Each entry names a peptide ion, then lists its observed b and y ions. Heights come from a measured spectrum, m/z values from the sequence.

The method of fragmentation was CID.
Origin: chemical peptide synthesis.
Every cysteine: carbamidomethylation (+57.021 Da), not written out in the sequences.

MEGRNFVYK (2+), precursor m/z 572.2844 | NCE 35
237.610	1	b4^2+
261.090	3	b2
310.176	40	y2
318.112	1	b3
335.682	1	y5^2+
368.166	1	b6^2+
409.245	5	y3
417.700	4	b7^2+
442.243	78	y7^2+
474.213	4	b4
499.232	2	b8^2+
506.764	8	y8^2+
556.313	5	y4
588.256	2	b5
670.356	3	y5
735.324	11	b6
826.457	1	y6
834.393	100	b7
883.478	10	y7
997.456	53	b8
1012.521	3	y8

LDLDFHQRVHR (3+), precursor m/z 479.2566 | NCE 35
175.119	3	y1
206.127	1	y3^2+
229.118	12	b2
284.177	1	y4^2+
312.178	1	y2
342.202	2	b3
348.207	7	y5^2+
371.182	1	b6^2+
411.246	1	y3
416.736	5	y6^2+
457.229	4	b4
490.270	17	y7^2+
513.262	1	b8^2+
547.784	23	y8^2+
567.347	1	y4
604.298	100	b5
604.326	100	y9^2+
631.325	6	b10^2+
661.839	60	y10^2+
695.406	1	y5
741.357	2	b6
869.415	1	b7
1025.516	1	b8
1124.585	1	b9

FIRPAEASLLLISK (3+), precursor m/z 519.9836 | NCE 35
174.118	1	y3^2+
230.660	1	y4^2+
234.145	13	y2
261.160	6	b2
287.202	3	y5^2+
293.179	1	b5^2+
343.744	12	y6^2+
347.229	28	y3
357.700	22	b6^2+
387.260	16	y7^2+
393.219	47	b7^2+
417.261	3	b3
422.779	12	y8^2+
436.735	35	b8^2+
460.313	61	y4
487.300	1	y9^2+
493.277	46	b9^2+
514.314	78	b4
549.819	73	b10^2+
571.345	4	y11^2+
573.397	100	y5
585.351	3	b5
606.361	52	b11^2+
649.396	48	y12^2+
662.903	35	b12^2+
686.481	32	y6
706.419	22	b13^2+
714.393	21	b6
773.513	26	y7
785.430	18	b7
844.550	10	y8
872.462	14	b8
973.593	1	y9
985.547	9	b9
1098.631	1	b10
1141.683	1	y11
1211.715	1	b11

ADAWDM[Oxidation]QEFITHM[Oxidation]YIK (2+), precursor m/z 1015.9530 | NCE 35
423.260	7	y3
444.188	5	b4
534.781	1	y8^2+
559.215	10	b5
570.296	15	y4
599.302	3	y9^2+
663.332	6	y10^2+
706.250	10	b6
707.354	20	y5
736.849	27	y11^2+
794.363	14	y12^2+
808.402	64	y6
834.309	5	b7
886.358	15	b14^2+
887.402	95	y13^2+
921.486	25	y7
922.921	100	y14^2+
942.900	14	b15^2+
963.351	12	b8
980.434	9	y15^2+
1068.555	28	y8
1110.420	12	b9
1197.597	19	y9
1223.504	14	b10
1324.551	7	b11
1325.656	16	y10
1461.610	13	b12
1472.691	12	y11
1587.718	9	y12
1608.646	6	b13
1771.709	4	b14
1844.835	1	y14
1884.793	7	b15

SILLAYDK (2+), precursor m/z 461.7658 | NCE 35
147.113	1	y1
201.123	28	b2
262.140	1	y2
305.166	1	y5^2+
314.207	14	b3
361.708	7	y6^2+
418.250	1	y7^2+
425.203	7	y3
427.292	8	b4
496.240	16	y4
498.329	3	b5
609.324	25	y5
661.392	1	b6
722.408	100	y6
776.419	1	b7
835.492	1	y7

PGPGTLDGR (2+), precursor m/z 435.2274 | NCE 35
155.081	8	b2
175.119	3	y1
232.140	31	y2
252.134	2	b3
281.153	1	y5^2+
309.156	6	b4
347.167	17	y3
358.190	100	y7^2+
386.701	19	y8^2+
410.203	4	b5
460.251	12	y4
523.287	6	b6
561.299	7	y5
618.321	11	y6
638.314	24	b7
695.336	1	b8
715.373	23	y7
772.395	15	y8

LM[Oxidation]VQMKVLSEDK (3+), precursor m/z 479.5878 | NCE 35
147.113	4	y1
239.611	1	y4^2+
261.127	13	b2
262.140	29	y2
296.153	2	y5^2+
345.687	4	y6^2+
360.195	4	b3
374.198	5	b6^2+
391.182	2	y3
409.735	14	y7^2+
423.732	10	b7^2+
475.255	1	y8^2+
488.254	3	b4
523.790	2	b9^2+
539.284	9	y9^2+
588.818	100	y10^2+
591.298	21	y5
619.294	10	b5
645.825	7	b11^2+
662.336	58	y11^2+
690.367	13	y6
747.389	7	b6
818.462	2	y7
846.458	5	b7
949.502	2	y8
959.542	3	b8
1046.574	1	b9
1077.561	1	y9
1175.616	1	b10

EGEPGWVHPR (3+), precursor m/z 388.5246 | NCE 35
175.119	1	y1
187.071	1	b2
205.119	1	y3^2+
254.653	11	y4^2+
272.172	1	y2
316.114	1	b3
347.693	4	y5^2+
376.204	43	y6^2+
409.231	1	y3
413.167	1	b4
424.730	100	y7^2+
446.701	1	b8^2+
489.251	2	y8^2+
495.227	1	b9^2+
508.299	1	y4
656.267	1	b6
694.378	1	y5
751.400	1	y6

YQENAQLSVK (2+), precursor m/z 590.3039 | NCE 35
246.181	5	y2
292.129	25	b2
333.213	8	y3
421.172	7	b3
446.297	7	y4
508.772	7	y9^2+
574.356	16	y5
606.252	4	b5
645.393	6	y6
734.310	1	b6
759.436	19	y7
847.394	2	b7
888.479	100	y8
934.427	4	b8
1016.537	7	y9
1033.495	4	b9

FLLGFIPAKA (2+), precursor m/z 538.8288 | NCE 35
218.150	4	y2
261.160	53	b2
289.187	1	y3
323.700	1	y6^2+
352.211	1	y7^2+
374.244	14	b3
386.240	72	y4
408.753	11	y8^2+
431.265	7	b4
465.295	5	y9^2+
494.305	4	b9^2+
499.324	25	y5
578.334	21	b5
646.392	17	y6
691.418	52	b6
703.414	58	y7
788.471	1	b7
816.498	100	y8
859.508	9	b8
929.582	2	y9
987.603	1	b9